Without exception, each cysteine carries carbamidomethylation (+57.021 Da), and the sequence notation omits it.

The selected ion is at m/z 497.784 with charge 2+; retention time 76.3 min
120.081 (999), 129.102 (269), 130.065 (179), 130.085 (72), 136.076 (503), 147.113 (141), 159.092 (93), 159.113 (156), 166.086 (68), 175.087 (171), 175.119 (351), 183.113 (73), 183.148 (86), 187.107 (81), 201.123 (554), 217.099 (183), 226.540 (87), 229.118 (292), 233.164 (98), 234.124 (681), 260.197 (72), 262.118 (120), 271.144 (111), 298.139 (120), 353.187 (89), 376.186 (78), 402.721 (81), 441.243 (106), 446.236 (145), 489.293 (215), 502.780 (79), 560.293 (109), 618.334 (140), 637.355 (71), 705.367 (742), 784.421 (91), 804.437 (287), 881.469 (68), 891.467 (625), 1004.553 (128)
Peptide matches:
  IPFTEFIK (0.99)
PTMs: none
Chemical formula: C50H75N9O12
Matched intensity: 23%
Backbone bonds with an ion: 5 of 7
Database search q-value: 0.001
Protein's organism: Fervidobacterium pennivorans
Order not shown by the fragments: T4-F6
Peak annotations: 147.113 -> y1 | 260.197 -> y2 | 637.355 -> y5 | 784.421 -> y6 | 881.469 -> y7 | 441.243 -> y7^2 | 129.102 -> y1-H2O | 130.085 -> y1-NH3 | 183.148 -> a2 | 120.081 -> immonium F
Likely also present: NFLDLSVSEWKR/3 at m/z 498.60, with 175.119 -> y1 | 262.118 -> b2 | 489.293 -> y3 | 618.334 -> y4 | 705.367 -> y5 | 804.437 -> y6 | 891.467 -> y7 | 1004.553 -> y8

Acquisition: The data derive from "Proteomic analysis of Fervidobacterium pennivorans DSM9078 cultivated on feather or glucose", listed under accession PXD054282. The material is from Fervidobacterium pennivorans DSM 9078. Sample details: strain: DSM 9078; genome: CP003260. Peptides were produced with trypsin as the protease. Data were collected on Orbitrap Exploris 480.